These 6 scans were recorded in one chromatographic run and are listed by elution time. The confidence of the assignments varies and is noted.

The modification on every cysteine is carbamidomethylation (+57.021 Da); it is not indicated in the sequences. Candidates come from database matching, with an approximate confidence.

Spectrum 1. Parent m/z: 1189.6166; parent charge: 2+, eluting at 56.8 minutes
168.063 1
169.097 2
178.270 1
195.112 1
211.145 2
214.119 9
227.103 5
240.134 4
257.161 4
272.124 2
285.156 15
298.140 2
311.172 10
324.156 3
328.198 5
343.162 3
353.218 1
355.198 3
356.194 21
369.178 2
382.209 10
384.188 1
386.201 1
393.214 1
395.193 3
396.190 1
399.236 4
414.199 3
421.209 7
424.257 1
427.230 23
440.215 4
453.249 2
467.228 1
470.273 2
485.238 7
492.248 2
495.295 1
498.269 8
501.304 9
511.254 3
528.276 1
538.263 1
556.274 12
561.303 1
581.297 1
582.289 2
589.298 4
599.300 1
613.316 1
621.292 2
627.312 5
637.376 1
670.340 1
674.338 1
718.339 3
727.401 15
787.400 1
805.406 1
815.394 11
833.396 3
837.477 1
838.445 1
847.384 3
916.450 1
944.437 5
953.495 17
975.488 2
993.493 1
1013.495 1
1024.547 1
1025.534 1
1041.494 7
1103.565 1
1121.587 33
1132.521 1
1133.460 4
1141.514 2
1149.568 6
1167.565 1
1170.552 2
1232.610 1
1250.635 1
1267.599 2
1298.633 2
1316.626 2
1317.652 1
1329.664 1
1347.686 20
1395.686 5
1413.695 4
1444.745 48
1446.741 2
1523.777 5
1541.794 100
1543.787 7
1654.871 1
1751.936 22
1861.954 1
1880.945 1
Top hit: AAAAAAAEPLPPPEPAPEPEPEKK (likely, 75%) or something unlisted (unlikely, 25%)
Annotated peaks:
501.304  y4
727.401  y6
953.495  y8
1121.587  y10
1250.635  y11
1347.686  y12
674.338  y12++
1444.745  y13
1541.794  y14
1654.871  y15
1751.936  y16
214.119  b3
285.156  b4
356.194  b5
427.230  b6
498.269  b7
627.312  b8
613.316  y5-NH3
1103.565  y10-H2O
1232.610  y11-H2O
1329.664  y12-H2O
1523.777  y14-H2O
257.161  a4
328.198  a5
399.236  a6
470.273  a7
169.097  PA internal
195.112  PP internal
211.145  PL internal
227.103  EP internal
272.124  AAE internal
298.140  AEP internal
324.156  PPE internal
343.162  AAAE internal
355.198  PEK internal
369.178  AAEP internal
395.193  PEPA internal
421.209  PPPE internal
492.248  PPEPA internal
581.297  PEPEK internal
589.298  PPPEPA internal
621.292  PEPAPE internal

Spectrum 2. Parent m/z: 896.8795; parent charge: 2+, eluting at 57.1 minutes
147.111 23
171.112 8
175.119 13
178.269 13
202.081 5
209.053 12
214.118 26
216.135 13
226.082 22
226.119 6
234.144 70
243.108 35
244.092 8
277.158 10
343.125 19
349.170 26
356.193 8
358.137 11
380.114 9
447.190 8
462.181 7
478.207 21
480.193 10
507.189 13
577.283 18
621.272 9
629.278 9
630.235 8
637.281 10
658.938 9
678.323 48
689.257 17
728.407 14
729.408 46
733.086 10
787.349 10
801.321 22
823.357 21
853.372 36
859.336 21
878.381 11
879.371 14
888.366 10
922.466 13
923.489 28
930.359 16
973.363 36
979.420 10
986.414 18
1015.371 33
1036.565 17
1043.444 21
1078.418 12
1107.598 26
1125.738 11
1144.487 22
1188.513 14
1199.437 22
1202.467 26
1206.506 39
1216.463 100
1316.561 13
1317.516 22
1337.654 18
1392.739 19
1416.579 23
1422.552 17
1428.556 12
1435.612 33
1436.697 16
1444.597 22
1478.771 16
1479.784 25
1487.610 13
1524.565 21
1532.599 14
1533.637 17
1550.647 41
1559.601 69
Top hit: NQDTQYLESDVEDSK + a sodium ion in place of a proton (+21.982 Da) (site open) (probable, 90%)
Annotated peaks:
147.111  y1
234.144  y2
349.170  y3
478.207  y4
577.283  y5
801.321  y7
930.359  y8
1043.444  y9
1206.506  y10
1435.612  y12
1550.647  y13
243.108  b2
358.137  b3
1216.463  b10
1444.597  b12
1559.601  b13
216.135  y2-H2O
1188.513  y10-H2O
1316.561  y11-H2O
1533.637  y13-NH3
226.082  b2-NH3
1199.437  b10-NH3
1416.579  a12
888.366  p-NH3++
244.092  QD internal

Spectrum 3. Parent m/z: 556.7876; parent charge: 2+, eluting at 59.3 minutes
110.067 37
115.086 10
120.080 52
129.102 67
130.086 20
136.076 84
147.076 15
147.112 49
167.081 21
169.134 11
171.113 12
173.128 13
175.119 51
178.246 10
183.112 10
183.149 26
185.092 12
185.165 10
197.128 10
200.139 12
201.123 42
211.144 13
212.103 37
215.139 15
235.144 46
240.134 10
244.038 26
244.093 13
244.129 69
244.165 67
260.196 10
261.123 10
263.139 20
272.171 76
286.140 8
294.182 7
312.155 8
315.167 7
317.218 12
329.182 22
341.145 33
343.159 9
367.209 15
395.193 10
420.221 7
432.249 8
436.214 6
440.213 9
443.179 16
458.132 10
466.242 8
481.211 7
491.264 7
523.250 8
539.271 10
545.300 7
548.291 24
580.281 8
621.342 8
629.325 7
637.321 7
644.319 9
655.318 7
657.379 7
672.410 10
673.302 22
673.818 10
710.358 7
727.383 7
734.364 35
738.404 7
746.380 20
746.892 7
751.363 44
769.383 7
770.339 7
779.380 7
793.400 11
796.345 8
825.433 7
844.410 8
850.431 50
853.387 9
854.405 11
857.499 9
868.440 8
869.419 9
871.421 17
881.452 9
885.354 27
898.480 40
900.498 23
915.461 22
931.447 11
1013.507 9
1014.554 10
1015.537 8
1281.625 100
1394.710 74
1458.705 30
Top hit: VYVSTMN(+0.98)GLK (probable, 90%)
Chemical formula: C49H81N11O16S | Monoisotopic mass: 1111.5583 Da | Matched intensity: 21% | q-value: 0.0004
Annotated peaks:
147.112  y1
260.196  y2
317.218  y3
432.249  y4
751.363  y7
850.431  y8
263.139  b2
796.345  b7
129.102  y1-H2O
130.086  y1-NH3
235.144  a2
136.076  imm(Y)

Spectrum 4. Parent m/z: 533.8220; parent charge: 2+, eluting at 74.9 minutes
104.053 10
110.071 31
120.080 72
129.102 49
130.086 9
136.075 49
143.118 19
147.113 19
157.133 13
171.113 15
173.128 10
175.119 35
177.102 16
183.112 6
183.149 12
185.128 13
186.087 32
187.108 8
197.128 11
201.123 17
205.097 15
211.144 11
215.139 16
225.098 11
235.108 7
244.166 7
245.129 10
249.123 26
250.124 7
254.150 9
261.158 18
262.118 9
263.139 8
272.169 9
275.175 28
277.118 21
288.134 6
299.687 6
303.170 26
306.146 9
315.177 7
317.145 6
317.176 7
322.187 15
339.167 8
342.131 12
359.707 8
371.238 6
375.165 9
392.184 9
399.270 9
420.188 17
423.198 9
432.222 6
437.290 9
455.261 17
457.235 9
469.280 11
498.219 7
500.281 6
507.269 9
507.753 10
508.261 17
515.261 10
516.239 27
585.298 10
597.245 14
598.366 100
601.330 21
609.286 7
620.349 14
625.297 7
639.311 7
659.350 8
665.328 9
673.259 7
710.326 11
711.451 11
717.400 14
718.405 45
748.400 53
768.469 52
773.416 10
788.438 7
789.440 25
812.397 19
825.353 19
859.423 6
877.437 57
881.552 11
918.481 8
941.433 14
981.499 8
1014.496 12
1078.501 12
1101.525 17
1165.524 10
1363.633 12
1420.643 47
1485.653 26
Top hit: ANLGLPINVR (confident, 99%)
Chemical formula: C47H83N15O13 | Monoisotopic mass: 1065.6295 Da | Matched intensity: 16% | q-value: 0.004
Annotated peaks:
175.119  y1
598.366  y5
299.687  y5++
711.451  y6
768.469  y7
881.552  y8
186.087  b2
469.280  b5
339.167  b4-NH3

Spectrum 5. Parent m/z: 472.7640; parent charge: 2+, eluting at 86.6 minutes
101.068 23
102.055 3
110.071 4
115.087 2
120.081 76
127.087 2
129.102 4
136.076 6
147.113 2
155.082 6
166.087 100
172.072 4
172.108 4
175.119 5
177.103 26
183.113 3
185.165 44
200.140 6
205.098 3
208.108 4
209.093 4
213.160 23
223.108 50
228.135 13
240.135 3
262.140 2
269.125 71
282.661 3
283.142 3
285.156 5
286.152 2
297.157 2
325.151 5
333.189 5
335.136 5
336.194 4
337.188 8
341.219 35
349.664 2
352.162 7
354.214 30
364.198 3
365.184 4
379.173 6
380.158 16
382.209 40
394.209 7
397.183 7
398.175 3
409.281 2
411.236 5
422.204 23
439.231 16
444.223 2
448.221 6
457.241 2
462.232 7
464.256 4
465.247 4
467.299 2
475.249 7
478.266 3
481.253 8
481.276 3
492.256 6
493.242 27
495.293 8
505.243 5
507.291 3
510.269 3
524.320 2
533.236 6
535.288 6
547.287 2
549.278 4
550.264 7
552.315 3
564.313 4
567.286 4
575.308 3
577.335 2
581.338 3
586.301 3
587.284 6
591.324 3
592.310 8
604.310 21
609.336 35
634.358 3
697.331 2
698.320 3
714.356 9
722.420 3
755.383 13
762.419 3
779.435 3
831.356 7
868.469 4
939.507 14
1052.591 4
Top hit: IVQPGNLGF (confident, 99%)
Chemical formula: C44H69N11O12 | Monoisotopic mass: 943.5127 Da | Matched intensity: 58% | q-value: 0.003
Annotated peaks:
166.087  y1
223.108  y2
336.194  y3
604.310  y6
213.160  b2
341.219  b3
495.293  b5
609.336  b6
722.420  b7
205.098  y2-H2O
587.284  y6-NH3
478.266  b5-NH3
591.324  b6-H2O
592.310  b6-NH3
762.419  b8-NH3
185.165  a2
467.299  a5
581.338  a6
127.087  PG-CO internal
155.082  PG internal
172.072  GN internal
200.140  VQ-CO internal
228.135  VQ internal
269.125  PGN internal
283.142  QPG internal
285.156  GNL internal
382.209  VQPG internal
397.183  QPGN internal
439.231  PGNLG internal
120.081  imm(F)

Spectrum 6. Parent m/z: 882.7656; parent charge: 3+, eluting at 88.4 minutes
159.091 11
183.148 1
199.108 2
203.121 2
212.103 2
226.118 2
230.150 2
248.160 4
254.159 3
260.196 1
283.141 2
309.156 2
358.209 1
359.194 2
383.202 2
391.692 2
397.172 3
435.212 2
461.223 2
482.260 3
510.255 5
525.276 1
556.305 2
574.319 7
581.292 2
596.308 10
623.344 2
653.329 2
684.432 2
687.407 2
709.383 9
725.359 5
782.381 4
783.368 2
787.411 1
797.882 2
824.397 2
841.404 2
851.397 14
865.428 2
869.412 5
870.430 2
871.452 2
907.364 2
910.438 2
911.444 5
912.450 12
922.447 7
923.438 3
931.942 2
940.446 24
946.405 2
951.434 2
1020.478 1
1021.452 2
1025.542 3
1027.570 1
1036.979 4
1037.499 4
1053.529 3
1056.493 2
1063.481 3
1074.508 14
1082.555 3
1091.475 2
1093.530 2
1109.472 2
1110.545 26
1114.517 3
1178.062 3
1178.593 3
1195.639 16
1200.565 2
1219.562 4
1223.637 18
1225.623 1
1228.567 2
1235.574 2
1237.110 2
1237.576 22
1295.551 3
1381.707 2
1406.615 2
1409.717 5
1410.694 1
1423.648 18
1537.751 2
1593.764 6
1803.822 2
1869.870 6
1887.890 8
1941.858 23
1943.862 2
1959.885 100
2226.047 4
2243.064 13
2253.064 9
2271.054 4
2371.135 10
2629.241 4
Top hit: RPEAAAEGSALGLWYYSDIPTQTK with a sodium ion in place of a proton (+21.982 Da) (unlocalised) (probable, 90%)
Annotated peaks:
248.160  y2
574.319  y5
687.407  y6
824.397  y7
911.444  y8
1074.508  y9
1237.576  y10
1423.648  y11
1593.764  y13
254.159  b2
383.202  b3
525.276  b5
596.308  b6
725.359  b7
782.381  b8
391.692  b8++
869.412  b9
435.212  b9++
940.446  b10
1053.529  b11
1110.545  b12
1223.637  b13
1409.717  b14
1959.885  b18
1036.979  b19++
2271.054  b21
230.150  y2-H2O
358.209  y3-H2O
359.194  y3-NH3
556.305  y5-H2O
1056.493  y9-H2O
1219.562  y10-H2O
1406.615  y11-NH3
851.397  b9-H2O
922.447  b10-H2O
1093.530  b12-NH3
1941.858  b18-H2O
2253.064  b21-H2O
912.450  a10
1025.542  a11
1082.555  a12
1195.639  a13
2243.064  a21
199.108  PT internal
159.091  imm(W)

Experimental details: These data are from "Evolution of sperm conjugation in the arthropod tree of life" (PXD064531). The study traces how sperm conjugation evolved across arthropods and uses comparative proteomics of spermatostyles (sperm conjugate structures) from true bugs to test for molecular convergence with beetles. Spermatostyles pooled from several males were prepared in two replicate samples per species, each split into four gel slices. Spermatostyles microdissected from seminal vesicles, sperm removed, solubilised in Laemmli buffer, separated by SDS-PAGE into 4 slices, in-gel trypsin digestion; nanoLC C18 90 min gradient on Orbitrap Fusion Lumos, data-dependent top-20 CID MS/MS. Sample conditions: organism: Cuerna striata; material: spermatostyles (pooled from several males); extract: SDS-PAGE gel slice, in-gel tryptic digest; fraction: gel slice 3. The digest was prepared with trypsin. Mass spectrometer: Orbitrap Fusion Lumos.